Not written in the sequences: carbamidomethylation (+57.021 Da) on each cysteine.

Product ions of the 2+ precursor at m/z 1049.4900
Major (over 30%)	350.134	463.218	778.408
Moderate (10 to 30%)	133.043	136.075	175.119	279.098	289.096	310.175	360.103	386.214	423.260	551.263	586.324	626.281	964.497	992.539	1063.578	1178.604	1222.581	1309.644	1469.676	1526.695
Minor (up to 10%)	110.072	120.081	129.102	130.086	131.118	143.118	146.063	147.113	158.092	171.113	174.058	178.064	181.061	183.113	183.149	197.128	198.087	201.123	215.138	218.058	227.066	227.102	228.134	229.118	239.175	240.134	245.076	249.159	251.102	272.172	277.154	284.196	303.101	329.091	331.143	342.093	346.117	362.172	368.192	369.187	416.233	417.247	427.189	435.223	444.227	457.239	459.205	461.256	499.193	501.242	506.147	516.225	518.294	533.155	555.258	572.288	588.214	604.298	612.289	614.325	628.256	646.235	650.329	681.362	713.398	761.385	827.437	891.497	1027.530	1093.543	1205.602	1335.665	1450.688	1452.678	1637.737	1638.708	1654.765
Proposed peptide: IGLCQGCMDATIPYTLER
Assignment confidence: 99%
Lower-ranked matches: n/a
Mods: only the fixed ones
Formula: C88H144N24O29S3
Theoretical neutral mass: 2096.9693 Da
Precursor error: -1.8 ppm
Intensity explained: 35%
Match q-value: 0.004
Termini: one end was not made by the enzyme
Order not shown by the fragments: I1-G2, L16-E17
Explained peaks:
133.043: imm. C(cam)
136.075: imm. Y
143.118: a2+
158.092: y1-NH3+
171.113: b2+
175.119: y1+
284.196: b3+
331.143: int(GLC)
346.117: int(CQG)
362.172: int(PYT)
416.233: a4+
417.247: y3+
444.227: b4+
459.205: int(GLCQ)
506.147: int(CQGC)
518.294: y4+
555.258: b5-NH3+
572.288: b5+
604.298: int(PYTLE)
681.362: y5+
761.385: y6-NH3+
778.408: y6+
891.497: y7+
992.539: y8+
1063.578: y9+
1178.604: y10+
1309.644: y11+
1469.676: y12+
1526.695: y13+
1637.737: y14-NH3+
1654.765: y14+

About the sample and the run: Organisms in this study: Spodoptera frugiperda and Trichoplusia ni. Conditions of this sample: strain: Sf21; material: cells; extract: tryptic peptides, high pH reversed-phase prefractionated; method: MaxQuant Andromeda peak list, HCD FTMS. The digest was prepared with trypsin. Where isotope peaks gave a fragment's charge, it was converted to its singly charged m/z.